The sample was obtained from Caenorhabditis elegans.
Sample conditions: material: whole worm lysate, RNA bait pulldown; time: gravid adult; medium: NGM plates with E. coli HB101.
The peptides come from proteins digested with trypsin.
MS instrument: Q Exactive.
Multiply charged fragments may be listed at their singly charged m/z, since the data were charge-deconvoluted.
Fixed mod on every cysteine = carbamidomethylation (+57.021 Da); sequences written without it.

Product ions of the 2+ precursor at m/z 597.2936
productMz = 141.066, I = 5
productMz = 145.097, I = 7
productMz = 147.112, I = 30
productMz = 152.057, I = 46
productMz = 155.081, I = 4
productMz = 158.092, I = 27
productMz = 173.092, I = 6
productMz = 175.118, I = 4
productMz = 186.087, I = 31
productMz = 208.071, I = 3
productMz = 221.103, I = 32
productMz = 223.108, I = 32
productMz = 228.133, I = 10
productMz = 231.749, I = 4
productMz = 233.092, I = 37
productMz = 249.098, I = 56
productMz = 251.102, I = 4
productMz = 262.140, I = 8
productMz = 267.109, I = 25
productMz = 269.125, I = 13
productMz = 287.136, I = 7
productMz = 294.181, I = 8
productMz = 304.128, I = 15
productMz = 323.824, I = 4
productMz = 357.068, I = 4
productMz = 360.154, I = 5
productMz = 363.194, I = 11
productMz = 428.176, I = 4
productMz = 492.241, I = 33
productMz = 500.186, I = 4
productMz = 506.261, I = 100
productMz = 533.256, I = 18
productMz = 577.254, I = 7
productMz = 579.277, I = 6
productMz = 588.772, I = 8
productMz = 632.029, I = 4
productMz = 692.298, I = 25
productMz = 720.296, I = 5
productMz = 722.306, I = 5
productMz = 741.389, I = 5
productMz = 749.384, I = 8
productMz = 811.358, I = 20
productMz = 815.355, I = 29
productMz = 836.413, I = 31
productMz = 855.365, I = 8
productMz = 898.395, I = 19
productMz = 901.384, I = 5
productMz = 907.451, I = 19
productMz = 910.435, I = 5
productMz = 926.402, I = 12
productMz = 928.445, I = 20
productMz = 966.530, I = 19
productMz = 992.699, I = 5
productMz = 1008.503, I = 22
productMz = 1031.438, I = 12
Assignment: NATASGSVPFDK (confident)
Mods: none; Molecular formula: C51H80N14O19; Precursor mass error: +0.2 ppm; Explained intensity: 35%; Bond coverage: 7 of 11; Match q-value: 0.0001; From protein: Chromodomain-helicase-DNA-binding protein 1 (chd-1, O17909); Taxon: Caenorhabditis elegans; Observed mass: 1192.573 Da; Order not shown by the fragments: N1-A2, G6-V8, P9-F10
Interpreted peaks: 506.261 -> y4; 186.087 -> b2; 836.413 -> y8; 147.112 -> y1; 158.092 -> a2; 1008.503 -> y10; 907.451 -> y9; 269.125 -> b3-H2O; 588.772 -> prec-NH3 2+; 262.140 -> y2; 749.384 -> y7; 287.136 -> b3; 360.154 -> internal-PFD; 428.176 -> b5-NH3